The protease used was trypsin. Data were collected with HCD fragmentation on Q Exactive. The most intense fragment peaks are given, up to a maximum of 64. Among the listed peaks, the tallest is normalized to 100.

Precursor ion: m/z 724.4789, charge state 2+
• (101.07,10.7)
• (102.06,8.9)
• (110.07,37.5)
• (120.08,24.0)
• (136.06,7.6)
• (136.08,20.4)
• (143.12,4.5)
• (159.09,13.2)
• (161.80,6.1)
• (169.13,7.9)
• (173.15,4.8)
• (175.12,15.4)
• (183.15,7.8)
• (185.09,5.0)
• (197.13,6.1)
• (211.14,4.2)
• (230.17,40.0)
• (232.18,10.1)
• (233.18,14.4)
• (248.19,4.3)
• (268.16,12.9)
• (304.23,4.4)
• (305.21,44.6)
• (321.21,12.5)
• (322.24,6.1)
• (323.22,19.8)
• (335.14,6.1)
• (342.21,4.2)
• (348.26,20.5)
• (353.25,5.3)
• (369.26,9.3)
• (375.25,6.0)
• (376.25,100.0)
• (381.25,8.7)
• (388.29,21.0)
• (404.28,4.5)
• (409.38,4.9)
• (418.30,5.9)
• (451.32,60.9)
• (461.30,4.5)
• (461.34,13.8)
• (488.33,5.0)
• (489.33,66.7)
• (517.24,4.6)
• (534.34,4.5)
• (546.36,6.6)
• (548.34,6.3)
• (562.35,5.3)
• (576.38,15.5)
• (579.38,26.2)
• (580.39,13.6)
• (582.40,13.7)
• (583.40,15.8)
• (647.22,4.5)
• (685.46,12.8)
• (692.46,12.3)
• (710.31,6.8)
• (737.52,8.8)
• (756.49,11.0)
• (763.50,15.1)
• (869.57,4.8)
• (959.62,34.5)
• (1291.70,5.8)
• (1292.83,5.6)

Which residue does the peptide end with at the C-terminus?
Lysine, written K.

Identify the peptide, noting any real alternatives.
[+304.2071]-AIPVALQK[+304.2071] - 99%

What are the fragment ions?
451.32: y(1), 579.38: y(2), 692.46: y(3), 763.50: y(4), 959.62: y(6), 376.25: b(1), 489.33: b(2), 685.46: b(4), 756.49: b(5), 869.57: b(6), 562.35: y(2)-NH3, 348.26: a(1), 461.34: a(2), 169.13: internal PV-CO, 183.15: internal IP-CO, 197.13: internal PV, 211.14: internal IP, 268.16: internal PVA, 381.25: internal IPVA, 101.07: imm Q, 305.21: intact tag

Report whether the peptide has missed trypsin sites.
None present.